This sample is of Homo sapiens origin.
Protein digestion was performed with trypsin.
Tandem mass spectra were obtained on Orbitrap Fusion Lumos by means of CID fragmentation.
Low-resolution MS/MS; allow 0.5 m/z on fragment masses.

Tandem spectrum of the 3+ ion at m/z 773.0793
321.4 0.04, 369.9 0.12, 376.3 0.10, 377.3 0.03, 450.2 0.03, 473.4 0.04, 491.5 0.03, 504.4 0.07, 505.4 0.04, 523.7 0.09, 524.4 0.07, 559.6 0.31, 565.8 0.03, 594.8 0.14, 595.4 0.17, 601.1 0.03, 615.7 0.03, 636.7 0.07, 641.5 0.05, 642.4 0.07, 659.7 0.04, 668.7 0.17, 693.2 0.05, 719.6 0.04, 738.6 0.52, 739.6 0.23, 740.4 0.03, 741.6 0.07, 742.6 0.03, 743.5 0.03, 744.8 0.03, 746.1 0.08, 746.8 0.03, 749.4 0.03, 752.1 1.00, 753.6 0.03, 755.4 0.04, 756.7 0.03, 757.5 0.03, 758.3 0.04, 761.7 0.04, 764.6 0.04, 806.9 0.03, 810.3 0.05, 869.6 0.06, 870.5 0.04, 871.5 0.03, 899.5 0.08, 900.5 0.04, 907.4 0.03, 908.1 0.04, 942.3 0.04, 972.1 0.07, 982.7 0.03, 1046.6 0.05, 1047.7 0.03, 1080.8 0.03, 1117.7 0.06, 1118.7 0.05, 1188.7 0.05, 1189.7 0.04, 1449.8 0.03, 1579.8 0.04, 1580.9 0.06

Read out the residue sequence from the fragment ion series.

With a charge of 3+, the precursor at m/z 773.0793 amounts to 2316.216 Da as a neutral molecule.

y series read C-terminus first; origin at water plus a proton (19.018):
y1 376.3: +357.3 = K(+229.16)
y2 504.4: +128.1 = Q
y3 641.5: +137.1 = H
y4 738.6: +97.1 = P
y5 869.6: +131.0 = M
y6 982.7: +113.1 = L/I
Last y -> MH+ (whole peptide): 1334.5 = a gap, left open

b ions, from the N-terminus, starting at a proton (1.007):
b? 642.4: +641.4 = a gap, left open
b? 899.5: +257.1 = possibly A + W, or C(+57.02) + P, or E + Q, or R + T (order not shown)
b? 1046.6: +147.1 = F
b? 1117.7: +71.1 = A
b? 1188.7: +71.0 = A
b? 1579.8: +391.1 = a gap, left open

The complement of y 982.7 lies 146.8 from b 1188.7: maybe F, or M(+15.99)

Reading, N- to C-terminus: [641.4 Da][257.1 Da]FAA[146.8 Da]LMPHQK(+229.16) (unresolved stretches are given as masses). Mass does not tell L from I, so L stands for either.

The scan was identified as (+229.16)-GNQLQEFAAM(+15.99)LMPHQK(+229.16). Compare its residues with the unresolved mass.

The gap of 641.4 is (+229.16)-GNQL, calculated 641.370.
The gap of 257.1 is QE, calculated 257.101.
The gap of 146.8 is M(+15.99), calculated 147.035.
Its calculated mass is 2316.212 Da, and the precursor gives 2316.216.

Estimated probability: 99%
Assigned peaks: 376.3 y1, 504.4 y2, 641.5 y3, 321.4 y3++, 738.6 y4, 369.9 y4++, 869.6 y5, 982.7 y6, 601.1 y8++, 636.7 y9++, 642.4 b4, 899.5 b6, 1046.6 b7, 523.7 b7++, 1117.7 b8, 1188.7 b9, 594.8 b9++, 668.7 b10++, 1579.8 b12, 907.4 b14++, 559.6 b8++ or y12+++, 377.3 y1 isotope, 739.6 y4 isotope, 900.5 b6 isotope, 1047.7 b7 isotope, 1118.7 b8 isotope, 1189.7 b9 isotope